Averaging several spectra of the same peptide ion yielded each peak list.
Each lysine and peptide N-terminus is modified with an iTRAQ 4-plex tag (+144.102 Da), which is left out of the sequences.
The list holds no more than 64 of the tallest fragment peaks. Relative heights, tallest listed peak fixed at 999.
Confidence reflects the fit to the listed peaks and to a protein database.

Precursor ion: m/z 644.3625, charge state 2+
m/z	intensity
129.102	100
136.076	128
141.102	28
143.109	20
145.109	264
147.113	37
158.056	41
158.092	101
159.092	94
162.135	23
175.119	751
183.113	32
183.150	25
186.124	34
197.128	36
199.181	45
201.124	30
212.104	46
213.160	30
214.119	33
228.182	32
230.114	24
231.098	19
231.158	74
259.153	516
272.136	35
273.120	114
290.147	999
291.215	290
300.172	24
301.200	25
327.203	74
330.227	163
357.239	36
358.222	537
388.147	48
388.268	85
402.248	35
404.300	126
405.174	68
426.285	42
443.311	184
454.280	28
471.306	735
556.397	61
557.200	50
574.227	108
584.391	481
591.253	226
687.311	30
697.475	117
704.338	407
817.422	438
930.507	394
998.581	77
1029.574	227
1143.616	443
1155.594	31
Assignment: NVLIIWDDR (prob. 99%)
Molecular formula: C56[13C]3H94N15[15N]O16; Intensity explained: 79%
Matched peaks:
- 290.147: y2
- 175.119: y1
- 471.306: b3
- 358.222: b2
- 259.153: b1
- 584.391: b4
- 817.422: y6
- 704.338: y5
- 930.507: y7
- 145.109: whole tag
- 1029.574: y8
- 591.253: y4
- 443.311: a3
- 330.227: a2
- 697.475: b5
- 273.120: y2-NH3
- 574.227: y4-NH3
- 158.092: y1-NH3
- 159.092: imm W
- 998.581: b7
- 231.158: a1
- 405.174: y3
- 556.397: a4
- 388.147: y3-NH3
- 272.136: y2-H2O
- 687.311: y5-NH3
- 213.160: VL internal
- 454.280: b3-NH3
- 300.172: IW internal

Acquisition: Taxonomy: Plasmodium falciparum. Dissociation method: HCD.